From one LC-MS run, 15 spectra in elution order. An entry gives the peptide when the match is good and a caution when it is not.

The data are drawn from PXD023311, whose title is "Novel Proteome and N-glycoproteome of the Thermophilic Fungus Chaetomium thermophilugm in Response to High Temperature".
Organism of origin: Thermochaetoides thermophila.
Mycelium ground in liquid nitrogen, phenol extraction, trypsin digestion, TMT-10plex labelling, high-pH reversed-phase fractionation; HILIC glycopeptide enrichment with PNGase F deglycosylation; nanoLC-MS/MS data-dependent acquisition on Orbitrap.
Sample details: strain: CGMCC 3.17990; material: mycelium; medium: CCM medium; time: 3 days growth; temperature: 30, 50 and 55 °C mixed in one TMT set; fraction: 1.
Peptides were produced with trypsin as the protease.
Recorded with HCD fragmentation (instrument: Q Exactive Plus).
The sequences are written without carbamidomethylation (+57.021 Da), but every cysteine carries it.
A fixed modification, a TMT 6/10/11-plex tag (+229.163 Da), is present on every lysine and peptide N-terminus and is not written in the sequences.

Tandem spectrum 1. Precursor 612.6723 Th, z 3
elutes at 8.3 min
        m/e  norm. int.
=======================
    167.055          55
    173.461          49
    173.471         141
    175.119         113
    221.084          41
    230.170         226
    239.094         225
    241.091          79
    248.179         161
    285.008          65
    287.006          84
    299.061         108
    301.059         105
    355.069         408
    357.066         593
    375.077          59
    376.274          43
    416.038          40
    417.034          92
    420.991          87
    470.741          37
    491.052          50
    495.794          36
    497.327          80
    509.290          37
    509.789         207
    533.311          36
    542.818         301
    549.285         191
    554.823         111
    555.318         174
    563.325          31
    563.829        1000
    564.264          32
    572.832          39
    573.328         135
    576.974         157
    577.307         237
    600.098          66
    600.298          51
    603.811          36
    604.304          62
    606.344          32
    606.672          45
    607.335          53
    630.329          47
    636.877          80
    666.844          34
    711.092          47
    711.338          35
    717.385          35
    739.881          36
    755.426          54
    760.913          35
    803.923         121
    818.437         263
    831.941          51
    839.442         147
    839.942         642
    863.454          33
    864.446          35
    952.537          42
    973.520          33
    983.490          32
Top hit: SSCPKPGCQK
How sure: less likely, 30%
Marked peaks: cleaved tag (230.170) | y1+ (376.274) | b5++ (509.789) | b3+ (564.264) | prec-H2O+++ (606.672) | y7++ (636.877) | b8++ (666.844) | y5+ (818.437)

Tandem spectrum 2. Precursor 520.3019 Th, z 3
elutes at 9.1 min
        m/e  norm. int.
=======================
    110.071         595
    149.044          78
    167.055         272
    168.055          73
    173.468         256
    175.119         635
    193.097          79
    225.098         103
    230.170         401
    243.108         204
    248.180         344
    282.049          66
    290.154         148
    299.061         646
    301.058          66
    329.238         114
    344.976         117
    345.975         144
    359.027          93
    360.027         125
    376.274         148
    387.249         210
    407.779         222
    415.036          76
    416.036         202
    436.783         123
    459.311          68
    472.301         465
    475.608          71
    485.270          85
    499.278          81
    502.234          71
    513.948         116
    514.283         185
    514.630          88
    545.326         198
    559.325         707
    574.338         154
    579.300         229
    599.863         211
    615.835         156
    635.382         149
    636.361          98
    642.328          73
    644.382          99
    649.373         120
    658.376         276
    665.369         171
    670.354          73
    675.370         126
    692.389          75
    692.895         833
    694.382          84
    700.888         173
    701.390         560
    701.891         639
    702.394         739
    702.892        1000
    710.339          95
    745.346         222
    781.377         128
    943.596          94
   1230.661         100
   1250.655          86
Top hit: VQKPESAADR
How sure: highly likely, 90%
Modified residues: only the fixed ones; Elemental formula: C61[13C]8H117N17[15N]2O21; Calculated mass: 1557.8881 Da; Mass error: -2.7 ppm; Matched intensity: 22%; Residues the ladder does not order: Q2-K3, P4-A7
Marked peaks: y1+ (175.119) | cleaved tag (230.170) | b1+ (329.238) | b3++ (407.779) | prec-NH3+++ (514.630) | b7++ (599.863) | y9++ (615.835) | b8++ (635.382) | b9++ (692.895) | y7+ (745.346) | y9+ (1230.661)

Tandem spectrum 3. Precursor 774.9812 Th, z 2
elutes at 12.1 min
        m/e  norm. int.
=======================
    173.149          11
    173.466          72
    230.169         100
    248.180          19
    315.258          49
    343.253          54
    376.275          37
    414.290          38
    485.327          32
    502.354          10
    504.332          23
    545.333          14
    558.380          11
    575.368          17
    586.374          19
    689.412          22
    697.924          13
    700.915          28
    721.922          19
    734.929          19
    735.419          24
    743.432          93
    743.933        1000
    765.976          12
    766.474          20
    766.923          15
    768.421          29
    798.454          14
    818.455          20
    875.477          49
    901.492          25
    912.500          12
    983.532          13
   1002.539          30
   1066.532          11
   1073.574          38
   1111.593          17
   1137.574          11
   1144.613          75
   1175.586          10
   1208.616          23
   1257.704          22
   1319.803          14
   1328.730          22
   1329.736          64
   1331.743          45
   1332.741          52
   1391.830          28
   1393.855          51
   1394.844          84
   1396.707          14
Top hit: NKEELTK
How sure: about even, 60%
Marked peaks: cleaved tag (230.169) | y1+ (376.275) | prec-H2O++ (765.976) | prec-NH3++ (766.474)
Likely interfering peptide: IAATM(ox)ENAQK (2+), giving b2+ (414.290) | b3+ (485.327) | y2+ (504.332) | y3+ (575.368) | b4+ (586.374) | y4+ (689.412) | y5+ (818.455) | y8+ (1137.574) | b9+ (1175.586) | y9+ (1208.616)

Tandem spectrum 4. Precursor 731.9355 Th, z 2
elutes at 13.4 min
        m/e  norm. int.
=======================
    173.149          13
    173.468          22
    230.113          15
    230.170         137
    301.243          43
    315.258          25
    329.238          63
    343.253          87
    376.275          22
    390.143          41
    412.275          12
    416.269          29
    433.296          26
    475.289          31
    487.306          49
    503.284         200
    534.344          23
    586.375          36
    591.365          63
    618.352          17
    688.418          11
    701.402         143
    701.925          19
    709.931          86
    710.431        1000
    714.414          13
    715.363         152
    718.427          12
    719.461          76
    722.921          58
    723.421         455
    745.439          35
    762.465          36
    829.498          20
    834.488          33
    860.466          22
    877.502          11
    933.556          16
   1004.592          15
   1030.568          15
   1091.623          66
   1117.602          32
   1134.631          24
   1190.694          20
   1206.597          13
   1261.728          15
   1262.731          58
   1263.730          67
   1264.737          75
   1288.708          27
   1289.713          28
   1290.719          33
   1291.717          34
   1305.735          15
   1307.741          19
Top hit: VSERRTEK
How sure: about even, 45%
Marked peaks: cleaved tag (230.170) | a1+ (301.243) | b1+ (329.238) | y1+ (376.275) | b2+ (416.269) | y2-H2O+ (487.306) | prec-NH3++ (723.421) | y4-NH3+ (745.439) | y4+ (762.465) | y7-NH3+ (1117.602) | y7+ (1134.631)

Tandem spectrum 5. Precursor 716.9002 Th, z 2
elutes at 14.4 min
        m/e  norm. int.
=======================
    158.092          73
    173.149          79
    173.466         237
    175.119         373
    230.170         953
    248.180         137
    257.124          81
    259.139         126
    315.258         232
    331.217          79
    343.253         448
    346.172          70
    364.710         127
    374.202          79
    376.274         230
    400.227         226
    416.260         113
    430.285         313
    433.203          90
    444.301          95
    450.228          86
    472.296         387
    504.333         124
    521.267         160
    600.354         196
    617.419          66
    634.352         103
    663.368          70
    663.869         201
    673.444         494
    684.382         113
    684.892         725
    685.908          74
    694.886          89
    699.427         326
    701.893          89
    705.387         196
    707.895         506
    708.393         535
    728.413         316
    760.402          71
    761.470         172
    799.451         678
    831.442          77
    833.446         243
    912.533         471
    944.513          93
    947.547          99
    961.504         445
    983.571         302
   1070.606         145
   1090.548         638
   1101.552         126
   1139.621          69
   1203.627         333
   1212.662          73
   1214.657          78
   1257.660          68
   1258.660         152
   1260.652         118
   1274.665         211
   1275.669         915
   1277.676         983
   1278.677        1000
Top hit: LEQQAIASSTR
How sure: almost certain, 99%
Modified residues: only the fixed ones; Elemental formula: C57[13C]4H106N17[15N]O21; Calculated mass: 1431.7884 Da; Mass error: -1.8 ppm; Matched intensity: 48%; Residues the ladder does not order: S9-T10
Marked peaks: y1-NH3+ (158.092) | y1+ (175.119) | cleaved tag (230.170) | int. QQ (257.124) | y2-NH3+ (259.139) | a1+ (315.258) | b1+ (343.253) | y3-NH3+ (346.172) | y4-NH3+ (433.203) | a2+ (444.301) | y4+ (450.228) | b2+ (472.296) | y5+ (521.267) | b3+ (600.354) | y6+ (634.352) | y7+ (705.387) | prec-H2O++ (707.895) | prec-NH3++ (708.393) | b4+ (728.413) | b5+ (799.451) | y8+ (833.446) | b6+ (912.533) | y9+ (961.504) | b7+ (983.571) | b8+ (1070.606) | y10+ (1090.548) | b9-H2O+ (1139.621)

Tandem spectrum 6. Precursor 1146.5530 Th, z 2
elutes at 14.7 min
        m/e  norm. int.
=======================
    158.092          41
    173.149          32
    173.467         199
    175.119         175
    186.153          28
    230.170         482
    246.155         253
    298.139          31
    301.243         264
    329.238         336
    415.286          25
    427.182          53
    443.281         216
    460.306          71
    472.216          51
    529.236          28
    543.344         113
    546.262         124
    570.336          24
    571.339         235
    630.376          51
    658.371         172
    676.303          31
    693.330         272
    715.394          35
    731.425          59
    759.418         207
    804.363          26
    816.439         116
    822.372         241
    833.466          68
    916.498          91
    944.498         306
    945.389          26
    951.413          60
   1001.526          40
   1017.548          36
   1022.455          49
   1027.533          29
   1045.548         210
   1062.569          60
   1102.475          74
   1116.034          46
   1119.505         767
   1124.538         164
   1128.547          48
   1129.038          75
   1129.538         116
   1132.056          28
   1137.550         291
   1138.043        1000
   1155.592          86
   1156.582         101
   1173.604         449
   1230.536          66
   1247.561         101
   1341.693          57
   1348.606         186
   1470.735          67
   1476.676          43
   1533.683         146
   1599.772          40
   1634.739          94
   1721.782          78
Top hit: VNQSTGQTQPAEEFGNEAR
How sure: almost certain, 99%
Modified residues: only the fixed ones; Elemental formula: C92[13C]4H151N28[15N]O36; Calculated mass: 2291.0981 Da; Mass error: -2.9 ppm; Matched intensity: 88%; Residues the ladder does not order: G15-E17
Marked peaks: y1-NH3+ (158.092) | y1+ (175.119) | cleaved tag (230.170) | y2+ (246.155) | int. PAE (298.139) | a1+ (301.243) | b1+ (329.238) | a2+ (415.286) | int. PAEE (427.182) | b2+ (443.281) | y4-NH3+ (472.216) | y5-NH3+ (529.236) | a3+ (543.344) | y5+ (546.262) | b3+ (571.339) | a4+ (630.376) | b4+ (658.371) | y6-NH3+ (676.303) | y6+ (693.330) | a5+ (731.425) | b5+ (759.418) | y7-H2O+ (804.363) | b6+ (816.439) | y7+ (822.372) | a7+ (916.498) | b7+ (944.498) | y8+ (951.413) | a8+ (1017.548) | y9+ (1022.455) | b8-H2O+ (1027.533) | b8+ (1045.548) | y10-NH3+ (1102.475) | y10+ (1119.505) | prec-H2O++ (1137.550) | prec-NH3++ (1138.043) | b9-H2O+ (1155.592) | b9-NH3+ (1156.582) | b9+ (1173.604) | y11-NH3+ (1230.536) | y11+ (1247.561) | b11+ (1341.693) | y12+ (1348.606) | b12+ (1470.735) | y13+ (1476.676) | y14+ (1533.683) | b13+ (1599.772) | y15+ (1634.739) | y16+ (1721.782)

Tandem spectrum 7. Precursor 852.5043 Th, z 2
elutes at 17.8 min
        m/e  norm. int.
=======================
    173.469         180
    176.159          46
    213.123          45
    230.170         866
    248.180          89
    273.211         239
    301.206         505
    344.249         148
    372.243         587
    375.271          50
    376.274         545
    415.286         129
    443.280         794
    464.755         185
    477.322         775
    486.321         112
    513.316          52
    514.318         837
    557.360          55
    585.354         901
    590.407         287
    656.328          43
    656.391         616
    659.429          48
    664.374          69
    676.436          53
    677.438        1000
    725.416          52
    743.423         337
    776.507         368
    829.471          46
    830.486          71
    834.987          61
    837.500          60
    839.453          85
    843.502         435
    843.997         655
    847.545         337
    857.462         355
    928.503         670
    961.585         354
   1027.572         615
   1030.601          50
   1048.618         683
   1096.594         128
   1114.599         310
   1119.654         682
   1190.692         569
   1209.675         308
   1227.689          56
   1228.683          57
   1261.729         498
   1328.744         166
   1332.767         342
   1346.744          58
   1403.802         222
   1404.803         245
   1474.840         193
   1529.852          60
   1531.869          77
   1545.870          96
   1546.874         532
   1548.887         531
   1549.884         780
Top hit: AAAAAASNAVSITK
How sure: almost certain, 99%
Modified residues: only the fixed ones; Elemental formula: C68[13C]8H132N18[15N]2O23; Calculated mass: 1702.9983 Da; Mass error: -2.5 ppm; Matched intensity: 84%; Residues the ladder does not order: none
Marked peaks: cleaved tag (230.170) | a1+ (273.211) | b1+ (301.206) | a2+ (344.249) | b2+ (372.243) | y1+ (376.274) | a3+ (415.286) | b3+ (443.280) | y2+ (477.322) | a4+ (486.321) | b4+ (514.318) | a5+ (557.360) | b5+ (585.354) | y3+ (590.407) | b6+ (656.391) | y4-H2O+ (659.429) | y4+ (677.438) | b7-H2O+ (725.416) | b7+ (743.423) | y5+ (776.507) | a8+ (829.471) | b8-H2O+ (839.453) | prec-H2O++ (843.502) | prec-NH3++ (843.997) | y6+ (847.545) | b8+ (857.462) | b9+ (928.503) | y7+ (961.585) | b10+ (1027.572) | y8-H2O+ (1030.601) | y8+ (1048.618) | b11-H2O+ (1096.594) | b11+ (1114.599) | y9+ (1119.654) | y10+ (1190.692) | b12-H2O+ (1209.675) | b12+ (1227.689) | b12+ 13C (1228.683) | y11+ (1261.729) | b13+ (1328.744) | y12+ (1332.767) | y13+ (1403.802) | y13+ 13C (1404.803)

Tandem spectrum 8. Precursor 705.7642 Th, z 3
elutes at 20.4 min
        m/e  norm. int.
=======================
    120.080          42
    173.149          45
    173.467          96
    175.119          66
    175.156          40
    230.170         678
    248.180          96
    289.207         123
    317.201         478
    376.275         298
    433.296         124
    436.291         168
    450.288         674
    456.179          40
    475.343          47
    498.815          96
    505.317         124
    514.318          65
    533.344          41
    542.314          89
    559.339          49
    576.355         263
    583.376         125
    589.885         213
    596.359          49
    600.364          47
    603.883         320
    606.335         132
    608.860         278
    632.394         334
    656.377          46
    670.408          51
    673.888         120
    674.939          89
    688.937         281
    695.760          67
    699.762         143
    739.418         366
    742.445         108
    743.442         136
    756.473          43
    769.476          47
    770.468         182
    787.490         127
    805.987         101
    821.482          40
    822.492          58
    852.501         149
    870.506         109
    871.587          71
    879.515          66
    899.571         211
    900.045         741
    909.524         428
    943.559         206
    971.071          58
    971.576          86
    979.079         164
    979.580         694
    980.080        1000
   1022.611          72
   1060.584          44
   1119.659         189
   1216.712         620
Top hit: no reliable match

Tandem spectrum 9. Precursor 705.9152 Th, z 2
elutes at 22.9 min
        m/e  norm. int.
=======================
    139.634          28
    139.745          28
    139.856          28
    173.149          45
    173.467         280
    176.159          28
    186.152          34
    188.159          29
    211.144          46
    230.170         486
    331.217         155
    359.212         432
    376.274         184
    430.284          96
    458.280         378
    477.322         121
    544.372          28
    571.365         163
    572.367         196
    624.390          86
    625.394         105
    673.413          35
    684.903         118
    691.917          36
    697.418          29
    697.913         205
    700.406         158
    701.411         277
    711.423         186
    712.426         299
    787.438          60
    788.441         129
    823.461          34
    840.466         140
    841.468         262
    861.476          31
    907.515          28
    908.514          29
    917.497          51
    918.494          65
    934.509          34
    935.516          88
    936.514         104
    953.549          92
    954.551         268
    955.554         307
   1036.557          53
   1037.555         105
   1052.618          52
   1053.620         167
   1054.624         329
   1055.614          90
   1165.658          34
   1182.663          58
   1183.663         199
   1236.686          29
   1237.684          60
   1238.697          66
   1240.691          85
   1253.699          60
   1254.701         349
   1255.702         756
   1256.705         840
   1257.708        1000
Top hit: EVIESFTK
How sure: almost certain, 99%
Modified residues: only the fixed ones; Elemental formula: C59[13C]8H109N11[15N]2O19; Calculated mass: 1409.8172 Da; Mass error: -0.9 ppm; Matched intensity: 28%; Residues the ladder does not order: none
Marked peaks: cleaved tag (230.170) | a1+ (331.217) | b1+ (359.212) | y1+ (376.274) | a2+ (430.284) | b2+ (458.280) | y2+ (477.322) | b3+ (571.365) | y3+ (624.390) | b4+ (700.406) | y4+ (711.423) | b5+ (787.438) | y5+ (840.466) | b6+ (934.509) | y6-NH3+ (936.514) | y6+ (953.549) | y7+ (1052.618)

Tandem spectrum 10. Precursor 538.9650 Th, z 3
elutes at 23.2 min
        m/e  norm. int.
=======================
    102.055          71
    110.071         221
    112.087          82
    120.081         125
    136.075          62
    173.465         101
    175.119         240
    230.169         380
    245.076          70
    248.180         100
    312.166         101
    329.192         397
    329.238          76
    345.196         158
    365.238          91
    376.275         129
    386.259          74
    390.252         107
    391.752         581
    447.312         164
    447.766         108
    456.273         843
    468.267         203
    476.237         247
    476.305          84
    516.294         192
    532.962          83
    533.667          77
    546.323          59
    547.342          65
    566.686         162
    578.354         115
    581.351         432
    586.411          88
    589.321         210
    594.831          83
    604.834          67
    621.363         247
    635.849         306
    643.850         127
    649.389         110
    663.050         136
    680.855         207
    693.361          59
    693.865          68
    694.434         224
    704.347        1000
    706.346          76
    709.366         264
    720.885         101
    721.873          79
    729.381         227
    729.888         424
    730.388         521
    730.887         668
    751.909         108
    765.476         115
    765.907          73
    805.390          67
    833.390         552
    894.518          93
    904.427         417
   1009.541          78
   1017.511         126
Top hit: DMIDEALLRPGR
How sure: almost certain, 99%
Modified residues: only the fixed ones; Elemental formula: C66[13C]4H120N19[15N]O21S; Calculated mass: 1613.8762 Da; Mass error: -1.9 ppm; Matched intensity: 57%; Residues the ladder does not order: L8-R9, P10-G11
Marked peaks: imm. E (102.055) | imm. R-NH3 (112.087) | y1+ (175.119) | cleaved tag (230.169) | int. DE (245.076) | y3-NH3+ (312.166) | y3+ (329.192) | b1+ (345.196) | y7++ (391.752) | y8++ (456.273) | y4-NH3+ (468.267) | b2+ (476.237) | prec-H2O+++ (532.962) | y5-NH3+ (581.351) | b3+ (589.321) | y11++ (635.849) | b9++ (643.850) | y6-NH3+ (694.434) | b4+ (704.347) | b11++ (720.885) | y7-NH3+ (765.476) | a5+ (805.390) | b5+ (833.390) | y8-NH3+ (894.518) | b6+ (904.427) | y9-NH3+ (1009.541) | b7+ (1017.511)

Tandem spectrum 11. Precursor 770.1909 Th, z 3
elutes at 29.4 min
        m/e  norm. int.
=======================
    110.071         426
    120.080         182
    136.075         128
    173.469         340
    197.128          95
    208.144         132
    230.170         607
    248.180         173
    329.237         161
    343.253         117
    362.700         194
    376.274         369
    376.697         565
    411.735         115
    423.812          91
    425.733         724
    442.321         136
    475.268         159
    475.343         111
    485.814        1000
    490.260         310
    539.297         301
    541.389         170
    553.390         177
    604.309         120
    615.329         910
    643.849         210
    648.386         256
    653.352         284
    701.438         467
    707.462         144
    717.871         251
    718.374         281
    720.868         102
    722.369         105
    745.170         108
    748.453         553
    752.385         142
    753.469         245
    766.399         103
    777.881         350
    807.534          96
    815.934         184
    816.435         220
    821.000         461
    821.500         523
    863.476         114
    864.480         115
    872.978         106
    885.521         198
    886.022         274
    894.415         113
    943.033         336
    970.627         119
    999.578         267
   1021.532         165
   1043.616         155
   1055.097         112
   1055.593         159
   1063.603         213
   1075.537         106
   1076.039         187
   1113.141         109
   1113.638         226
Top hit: not identified

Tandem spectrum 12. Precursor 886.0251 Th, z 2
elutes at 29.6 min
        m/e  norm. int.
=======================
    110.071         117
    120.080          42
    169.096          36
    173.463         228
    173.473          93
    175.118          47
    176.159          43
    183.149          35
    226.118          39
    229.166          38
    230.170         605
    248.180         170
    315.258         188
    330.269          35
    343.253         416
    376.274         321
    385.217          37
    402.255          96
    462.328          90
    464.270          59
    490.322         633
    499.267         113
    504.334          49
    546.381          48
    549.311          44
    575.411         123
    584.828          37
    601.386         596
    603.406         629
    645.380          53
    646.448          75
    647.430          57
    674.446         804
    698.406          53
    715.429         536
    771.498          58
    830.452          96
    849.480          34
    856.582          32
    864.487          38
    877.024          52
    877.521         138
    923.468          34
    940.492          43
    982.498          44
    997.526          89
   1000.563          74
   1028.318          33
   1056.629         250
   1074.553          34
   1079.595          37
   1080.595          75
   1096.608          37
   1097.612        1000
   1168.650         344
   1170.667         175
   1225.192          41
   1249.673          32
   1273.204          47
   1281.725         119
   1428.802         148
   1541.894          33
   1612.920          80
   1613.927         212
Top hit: LFLAPIGDNPQK
How sure: almost certain, 99%
Modified residues: only the fixed ones; Elemental formula: C77[13C]8H137N17[15N]2O21; Calculated mass: 1770.0446 Da; Mass error: -5.0 ppm; Matched intensity: 79%; Residues the ladder does not order: I6-G7
Marked peaks: imm. F (120.080) | int. AP (169.096) | int. PQ (226.118) | cleaved tag (230.170) | a1+ (315.258) | b1+ (343.253) | y1+ (376.274) | a2+ (462.328) | b2+ (490.322) | y2+ (504.334) | y8++ (549.311) | a3+ (575.411) | y9++ (584.828) | y3+ (601.386) | b3+ (603.406) | a4+ (646.448) | b4+ (674.446) | y4-NH3+ (698.406) | y4+ (715.429) | b5+ (771.498) | y5+ (830.452) | prec-H2O++ (877.024) | prec-NH3++ (877.521) | y7+ (1000.563) | b8+ (1056.629) | y8-H2O+ (1079.595) | y8-NH3+ (1080.595) | y8+ (1097.612) | y9+ (1168.650) | b9+ (1170.667) | y10+ (1281.725) | y11+ (1428.802)

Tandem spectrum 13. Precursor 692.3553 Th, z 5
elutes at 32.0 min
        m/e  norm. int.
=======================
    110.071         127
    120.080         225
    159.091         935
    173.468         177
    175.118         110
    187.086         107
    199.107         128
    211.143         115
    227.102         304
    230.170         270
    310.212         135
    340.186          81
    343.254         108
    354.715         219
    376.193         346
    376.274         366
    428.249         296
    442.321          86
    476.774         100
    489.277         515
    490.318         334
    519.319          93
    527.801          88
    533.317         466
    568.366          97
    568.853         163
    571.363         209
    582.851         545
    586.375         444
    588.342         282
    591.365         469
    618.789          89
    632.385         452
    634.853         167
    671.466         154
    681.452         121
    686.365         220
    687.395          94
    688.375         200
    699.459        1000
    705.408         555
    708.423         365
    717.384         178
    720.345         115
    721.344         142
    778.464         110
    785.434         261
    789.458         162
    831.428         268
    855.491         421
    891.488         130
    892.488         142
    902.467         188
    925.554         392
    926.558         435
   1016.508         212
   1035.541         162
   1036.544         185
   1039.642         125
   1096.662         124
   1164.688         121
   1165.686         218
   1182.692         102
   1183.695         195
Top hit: none found
Seems to contain ions of: LVGSIPELGSWNTNK (3+), giving y1+ (376.274) | b2+ (442.321) | y2+ (490.318) | b4+ (586.375) | y3+ (591.365) | b5+ (699.459) | y4+ (705.408) | y5+ (891.488) | b7+ (925.554) | y7+ (1035.541) | b10+ (1182.692)

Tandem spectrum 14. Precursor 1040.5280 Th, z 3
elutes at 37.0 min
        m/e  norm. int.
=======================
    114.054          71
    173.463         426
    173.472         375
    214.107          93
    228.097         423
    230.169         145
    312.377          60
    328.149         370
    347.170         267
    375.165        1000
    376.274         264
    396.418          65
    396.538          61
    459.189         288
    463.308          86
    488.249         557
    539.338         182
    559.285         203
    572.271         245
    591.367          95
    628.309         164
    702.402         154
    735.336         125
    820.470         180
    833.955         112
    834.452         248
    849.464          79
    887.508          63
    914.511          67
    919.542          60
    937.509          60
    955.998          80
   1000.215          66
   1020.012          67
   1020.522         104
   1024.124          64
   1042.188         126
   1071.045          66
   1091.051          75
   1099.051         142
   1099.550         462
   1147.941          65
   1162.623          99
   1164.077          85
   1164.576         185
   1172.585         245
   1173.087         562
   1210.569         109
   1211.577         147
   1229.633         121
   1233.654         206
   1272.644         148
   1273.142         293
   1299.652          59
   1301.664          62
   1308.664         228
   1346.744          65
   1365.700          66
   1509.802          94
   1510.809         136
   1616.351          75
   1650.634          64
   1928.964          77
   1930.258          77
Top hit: none found

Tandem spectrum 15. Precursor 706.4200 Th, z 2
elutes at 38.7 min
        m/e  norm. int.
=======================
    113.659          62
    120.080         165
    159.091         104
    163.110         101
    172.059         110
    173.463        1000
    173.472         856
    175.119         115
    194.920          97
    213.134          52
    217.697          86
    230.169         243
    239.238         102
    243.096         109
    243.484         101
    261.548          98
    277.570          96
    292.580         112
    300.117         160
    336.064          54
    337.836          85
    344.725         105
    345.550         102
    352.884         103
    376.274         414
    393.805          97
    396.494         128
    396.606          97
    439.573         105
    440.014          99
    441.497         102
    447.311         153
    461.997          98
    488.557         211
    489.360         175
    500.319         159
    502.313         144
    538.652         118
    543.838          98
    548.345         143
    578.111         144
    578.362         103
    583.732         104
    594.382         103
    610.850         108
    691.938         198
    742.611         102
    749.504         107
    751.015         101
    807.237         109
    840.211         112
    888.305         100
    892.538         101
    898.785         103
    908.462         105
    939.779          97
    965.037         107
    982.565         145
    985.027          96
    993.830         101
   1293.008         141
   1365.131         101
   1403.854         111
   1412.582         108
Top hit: no peptide assigned